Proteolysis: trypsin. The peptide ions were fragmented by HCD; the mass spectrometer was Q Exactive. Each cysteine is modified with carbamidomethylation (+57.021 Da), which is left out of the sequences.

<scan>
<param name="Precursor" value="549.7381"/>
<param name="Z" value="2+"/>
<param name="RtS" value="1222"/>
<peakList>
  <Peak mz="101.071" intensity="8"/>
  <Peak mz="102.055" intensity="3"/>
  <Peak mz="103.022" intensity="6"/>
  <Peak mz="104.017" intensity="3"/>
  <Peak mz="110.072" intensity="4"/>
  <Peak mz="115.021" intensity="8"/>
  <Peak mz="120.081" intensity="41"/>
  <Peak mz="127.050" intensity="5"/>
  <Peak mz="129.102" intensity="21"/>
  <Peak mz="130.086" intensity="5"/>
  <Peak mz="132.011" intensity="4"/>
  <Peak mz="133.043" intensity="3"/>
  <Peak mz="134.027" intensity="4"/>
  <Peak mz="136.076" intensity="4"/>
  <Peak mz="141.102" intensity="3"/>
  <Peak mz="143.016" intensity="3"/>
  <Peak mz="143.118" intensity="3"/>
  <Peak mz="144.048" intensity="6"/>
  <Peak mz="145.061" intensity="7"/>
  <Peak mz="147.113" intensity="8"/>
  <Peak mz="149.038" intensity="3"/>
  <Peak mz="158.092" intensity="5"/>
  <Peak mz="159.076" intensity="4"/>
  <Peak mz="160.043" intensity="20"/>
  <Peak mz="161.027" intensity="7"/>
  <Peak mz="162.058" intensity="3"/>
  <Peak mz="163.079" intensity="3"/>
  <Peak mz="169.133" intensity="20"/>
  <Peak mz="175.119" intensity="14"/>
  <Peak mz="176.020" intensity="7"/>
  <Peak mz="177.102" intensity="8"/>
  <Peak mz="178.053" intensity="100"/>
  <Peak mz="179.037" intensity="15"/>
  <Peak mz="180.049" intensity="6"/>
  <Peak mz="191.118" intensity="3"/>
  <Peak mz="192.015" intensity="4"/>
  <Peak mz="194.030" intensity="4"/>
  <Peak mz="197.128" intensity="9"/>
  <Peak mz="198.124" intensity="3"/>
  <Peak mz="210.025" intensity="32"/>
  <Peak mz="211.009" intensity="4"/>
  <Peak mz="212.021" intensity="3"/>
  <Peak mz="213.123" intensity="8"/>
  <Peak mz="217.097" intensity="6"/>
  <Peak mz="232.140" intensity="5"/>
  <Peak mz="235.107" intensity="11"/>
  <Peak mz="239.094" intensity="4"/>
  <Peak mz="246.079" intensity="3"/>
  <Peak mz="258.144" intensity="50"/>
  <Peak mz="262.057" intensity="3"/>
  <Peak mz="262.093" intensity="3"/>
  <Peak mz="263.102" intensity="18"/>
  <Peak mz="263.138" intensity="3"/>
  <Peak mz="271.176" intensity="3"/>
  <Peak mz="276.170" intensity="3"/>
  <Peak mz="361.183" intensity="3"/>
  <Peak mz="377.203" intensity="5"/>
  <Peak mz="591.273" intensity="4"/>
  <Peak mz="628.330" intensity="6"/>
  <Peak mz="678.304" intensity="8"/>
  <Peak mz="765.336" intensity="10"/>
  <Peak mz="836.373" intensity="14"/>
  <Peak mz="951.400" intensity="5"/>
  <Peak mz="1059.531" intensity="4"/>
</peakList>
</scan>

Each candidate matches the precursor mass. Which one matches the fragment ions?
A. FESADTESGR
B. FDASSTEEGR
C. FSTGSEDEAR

Choose B, FDASSTEEGR. Matched b and y ions per candidate: 3 for A, 9 for B and 3 for C.

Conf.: very high
Peak annotations: 102.06 [immonium E]; 120.08 [immonium F]; 158.09 [y1-17]; 175.12 [y1]; 232.14 [y2]; 235.11 [a2]; 263.10 [b2]; 361.18 [y3]; 591.27 [y5]; 678.30 [y6]; 765.34 [y7]; 836.37 [y8]; 951.40 [y9]